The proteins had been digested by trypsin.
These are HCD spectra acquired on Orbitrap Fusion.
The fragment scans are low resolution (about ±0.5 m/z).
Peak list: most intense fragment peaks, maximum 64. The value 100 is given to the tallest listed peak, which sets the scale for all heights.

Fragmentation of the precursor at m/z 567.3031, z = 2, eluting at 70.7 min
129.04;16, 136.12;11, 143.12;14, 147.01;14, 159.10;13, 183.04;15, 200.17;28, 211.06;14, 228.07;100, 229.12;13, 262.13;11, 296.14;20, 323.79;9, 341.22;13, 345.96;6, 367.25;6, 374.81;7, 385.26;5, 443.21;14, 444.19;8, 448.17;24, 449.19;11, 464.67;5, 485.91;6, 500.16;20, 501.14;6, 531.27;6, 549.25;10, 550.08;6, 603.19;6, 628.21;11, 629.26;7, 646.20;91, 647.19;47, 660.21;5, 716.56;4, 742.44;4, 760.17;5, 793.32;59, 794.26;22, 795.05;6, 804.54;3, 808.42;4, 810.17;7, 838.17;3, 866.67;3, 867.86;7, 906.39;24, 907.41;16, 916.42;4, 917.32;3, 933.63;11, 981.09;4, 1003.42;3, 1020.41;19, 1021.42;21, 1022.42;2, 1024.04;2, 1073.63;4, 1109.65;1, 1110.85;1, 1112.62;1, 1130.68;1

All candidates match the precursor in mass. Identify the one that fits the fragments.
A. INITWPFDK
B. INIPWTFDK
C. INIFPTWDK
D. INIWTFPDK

The answer is INIFPTWDK, option C. The number of matched b and y ions is 8 for A, 7 for B, 11 for C and 8 for D.

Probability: 99%
Peak labels: y1-H2O = 129.04, y1 = 147.01, immonium W = 159.10, a2 = 200.17, b2-NH3 = 211.06, b2 = 228.07, y2 = 262.13, y5++ = 323.79, b3 = 341.22, y3 = 448.17, y4-H2O = 531.27, y4 = 549.25, y5-H2O = 628.21, y5 = 646.20, y5 isotope = 647.19, y6 = 793.32, y6 isotope = 794.26, y7 = 906.39, y7 isotope = 907.41, y8-NH3 = 1003.42, y8 = 1020.41